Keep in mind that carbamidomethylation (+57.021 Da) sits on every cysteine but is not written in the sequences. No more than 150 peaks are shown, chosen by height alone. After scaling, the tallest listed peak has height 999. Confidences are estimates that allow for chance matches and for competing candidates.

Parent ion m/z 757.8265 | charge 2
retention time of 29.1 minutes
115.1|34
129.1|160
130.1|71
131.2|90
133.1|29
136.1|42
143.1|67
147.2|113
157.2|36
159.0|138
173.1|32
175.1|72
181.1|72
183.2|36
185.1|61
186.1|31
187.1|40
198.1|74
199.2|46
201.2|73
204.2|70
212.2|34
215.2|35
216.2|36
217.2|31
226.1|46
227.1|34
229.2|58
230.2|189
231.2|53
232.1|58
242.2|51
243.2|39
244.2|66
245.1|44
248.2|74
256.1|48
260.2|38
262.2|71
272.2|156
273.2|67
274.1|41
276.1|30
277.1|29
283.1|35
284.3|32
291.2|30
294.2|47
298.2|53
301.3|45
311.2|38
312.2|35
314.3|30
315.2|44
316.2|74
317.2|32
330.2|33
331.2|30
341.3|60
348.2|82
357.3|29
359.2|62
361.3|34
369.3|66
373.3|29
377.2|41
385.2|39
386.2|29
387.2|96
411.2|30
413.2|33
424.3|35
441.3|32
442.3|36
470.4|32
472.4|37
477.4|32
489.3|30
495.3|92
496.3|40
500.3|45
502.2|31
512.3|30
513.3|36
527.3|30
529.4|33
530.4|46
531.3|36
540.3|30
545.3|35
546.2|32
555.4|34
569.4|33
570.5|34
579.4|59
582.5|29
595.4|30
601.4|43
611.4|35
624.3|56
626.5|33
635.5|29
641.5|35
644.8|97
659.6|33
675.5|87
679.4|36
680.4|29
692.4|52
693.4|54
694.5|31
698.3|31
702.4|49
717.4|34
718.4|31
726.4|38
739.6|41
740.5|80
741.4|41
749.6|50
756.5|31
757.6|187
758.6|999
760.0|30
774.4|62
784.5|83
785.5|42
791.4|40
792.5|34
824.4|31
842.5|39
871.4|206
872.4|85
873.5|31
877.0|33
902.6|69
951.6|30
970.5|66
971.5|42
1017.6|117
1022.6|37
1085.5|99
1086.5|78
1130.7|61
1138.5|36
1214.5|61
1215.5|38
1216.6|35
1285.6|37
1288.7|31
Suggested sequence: SAAAEDVSCEFGSGK
ID confidence: 0.99
Alternative assignments: -
Modifications: only the fixed ones
Formula: C61H95N17O26S
Monoisotopic mass: 1513.6355 Da
Precursor error: +2.0 ppm
Explained intensity: 24%
Backbone bonds with an ion: 13 of 14
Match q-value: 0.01
Organism: Exaiptasia diaphana
Observed mass: 1513.638 Da
Termini: one end was not made by the enzyme
Labelled peaks: 129.1 [y1-H2O] | 131.2 [a2] | 147.2 [y1] | 159.0 [b2] | 187.1 [y2-NH3] | 204.2 [y2] | 212.2 [b3-H2O] | 230.2 [b3] | 283.1 [b4-H2O] | 291.2 [y3] | 301.3 [b4] | 348.2 [y4] | 495.3 [y5] | 496.3 [y5 isotope] | 527.3 [b6-H2O] | 545.3 [b6] | 624.3 [y6] | 784.5 [y7] | 785.5 [y7 isotope] | 871.4 [y8] | 872.4 [y8 isotope] | 970.5 [y9] | 971.5 [y9 isotope] | 1085.5 [y10] | 1086.5 [y10 isotope] | 1214.5 [y11] | 1215.5 [y11 isotope] | 1285.6 [y12]

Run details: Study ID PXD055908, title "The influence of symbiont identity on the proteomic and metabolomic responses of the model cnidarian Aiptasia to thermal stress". In terms of species, the sample is from Exaiptasia diaphana. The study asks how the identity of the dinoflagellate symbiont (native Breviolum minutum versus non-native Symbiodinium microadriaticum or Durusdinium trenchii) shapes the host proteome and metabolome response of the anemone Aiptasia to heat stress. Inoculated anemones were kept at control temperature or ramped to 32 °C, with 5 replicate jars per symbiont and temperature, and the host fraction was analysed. Experimental condition: material: host tissue fraction (symbionts removed). Digestion was done with trypsin. Data were collected with HCD fragmentation on Orbitrap Fusion Lumos. Fragment tolerance: 0.5 m/z.